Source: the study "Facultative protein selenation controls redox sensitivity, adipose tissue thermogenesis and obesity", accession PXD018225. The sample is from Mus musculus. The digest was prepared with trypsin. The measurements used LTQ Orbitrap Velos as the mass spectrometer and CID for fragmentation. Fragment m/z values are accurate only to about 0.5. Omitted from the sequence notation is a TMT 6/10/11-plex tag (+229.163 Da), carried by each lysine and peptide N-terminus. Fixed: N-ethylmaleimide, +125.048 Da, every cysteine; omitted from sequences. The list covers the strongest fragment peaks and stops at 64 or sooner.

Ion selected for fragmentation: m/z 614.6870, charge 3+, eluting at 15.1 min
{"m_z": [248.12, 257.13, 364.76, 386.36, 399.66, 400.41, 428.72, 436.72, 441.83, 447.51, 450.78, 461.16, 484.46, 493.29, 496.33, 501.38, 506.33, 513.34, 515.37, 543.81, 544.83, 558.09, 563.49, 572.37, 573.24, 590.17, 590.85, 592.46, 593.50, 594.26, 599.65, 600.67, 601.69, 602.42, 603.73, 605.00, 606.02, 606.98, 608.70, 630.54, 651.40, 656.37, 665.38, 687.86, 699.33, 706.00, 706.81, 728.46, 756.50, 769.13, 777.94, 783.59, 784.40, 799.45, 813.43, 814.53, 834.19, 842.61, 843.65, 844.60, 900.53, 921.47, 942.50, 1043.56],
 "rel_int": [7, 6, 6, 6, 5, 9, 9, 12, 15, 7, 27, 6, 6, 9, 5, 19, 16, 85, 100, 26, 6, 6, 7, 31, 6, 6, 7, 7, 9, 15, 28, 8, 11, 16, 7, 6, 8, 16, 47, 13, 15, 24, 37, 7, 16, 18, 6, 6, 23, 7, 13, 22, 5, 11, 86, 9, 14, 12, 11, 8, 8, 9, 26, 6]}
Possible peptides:
1. RAIASATEGGSVPQIR, 99%
Mods: only the fixed ones | Chemical formula: C75[13C]4H137N24[15N]O25 | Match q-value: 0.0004 | Species: Mus musculus | Precursor neutral mass: 1841.039 Da
Marked peaks: 513.34 y4; 257.13 y4^2; 699.33 y6; 756.50 y7; 813.43 y8; 942.50 y9; 1043.56 y10; 558.09 y11^2; 601.69 y12^2; 386.36 b1; 728.46 b5; 364.76 b5^2; 799.45 b6; 400.41 b6^2; 900.53 b7; 450.78 b7^2; 515.37 b8^2; 543.81 b9^2; 572.37 b10^2; 665.38 b12^2; 777.94 b14^2; 496.33 y4-NH3; 506.33 b8-H2O^2; 606.98 b11-H2O^2; 656.37 b12-H2O^2; 608.70 parent-H2O^3; 814.53 y8+i